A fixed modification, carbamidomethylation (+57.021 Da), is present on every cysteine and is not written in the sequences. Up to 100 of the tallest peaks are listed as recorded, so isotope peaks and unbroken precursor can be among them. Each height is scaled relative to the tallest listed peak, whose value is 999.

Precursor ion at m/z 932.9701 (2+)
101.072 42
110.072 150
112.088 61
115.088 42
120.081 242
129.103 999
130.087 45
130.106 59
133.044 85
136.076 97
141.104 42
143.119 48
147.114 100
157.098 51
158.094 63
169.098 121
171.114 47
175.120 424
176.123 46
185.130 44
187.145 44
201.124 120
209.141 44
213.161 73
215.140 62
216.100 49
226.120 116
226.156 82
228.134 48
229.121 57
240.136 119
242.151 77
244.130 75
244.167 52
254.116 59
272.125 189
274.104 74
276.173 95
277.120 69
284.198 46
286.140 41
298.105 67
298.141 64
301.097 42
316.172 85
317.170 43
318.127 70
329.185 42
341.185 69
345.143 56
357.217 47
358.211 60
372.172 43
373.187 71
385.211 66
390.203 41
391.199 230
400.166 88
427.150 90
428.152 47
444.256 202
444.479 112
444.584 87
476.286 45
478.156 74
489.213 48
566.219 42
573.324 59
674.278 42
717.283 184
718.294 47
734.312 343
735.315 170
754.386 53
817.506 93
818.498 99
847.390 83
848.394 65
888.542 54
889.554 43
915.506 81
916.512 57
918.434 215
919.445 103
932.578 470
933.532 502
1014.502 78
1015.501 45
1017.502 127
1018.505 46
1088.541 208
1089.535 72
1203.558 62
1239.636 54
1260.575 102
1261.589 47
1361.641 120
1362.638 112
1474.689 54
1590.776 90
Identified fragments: 175.120: y1; 734.312: y6; 120.081: imm. F; 391.199: b3; 918.434: y8; 1088.541: y10; 717.283: y6-NH3; 735.315: y6 isotope; 1017.502: y9; 1361.641: y13; 240.136: internal PAA; 1362.638: y13 isotope; 919.445: y8 isotope; 1260.575: y12; 276.173: b2; 400.166: internal PAAC; 133.044: imm. C(cam); 847.390: y7; 242.151: internal AVA; 478.156: y3-NH3; 274.104: internal TGD; 1089.535: y10 isotope; 373.187: b3-H2O; 318.127: y2-NH3; 848.394: y7 isotope; 158.094: y1-NH3; 1203.558: y11; 112.088: imm. R-NH3; 345.143: internal TGDA; 357.217: internal KDL; 1261.589: y12 isotope; 1018.505: y9 isotope; 284.198: internal VAL; 176.123: y1 isotope; 566.219: y4; 286.140: internal DAV
First choice: FKDLTGDAVALPAACCR (98%)
Elemental formula: C79H129N23O25S2
Error: +15.3 ppm
Bond coverage: 12 of 16

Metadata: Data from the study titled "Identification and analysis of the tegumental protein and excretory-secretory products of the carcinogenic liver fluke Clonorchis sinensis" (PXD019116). Species listed for the study: Rattus norvegicus and Clonorchis sinensis. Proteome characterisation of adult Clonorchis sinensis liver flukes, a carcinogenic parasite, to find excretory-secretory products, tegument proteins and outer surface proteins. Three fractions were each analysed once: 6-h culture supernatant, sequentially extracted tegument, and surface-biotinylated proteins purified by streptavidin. The digestion used trypsin. These spectra were measured on LTQ Orbitrap Elite.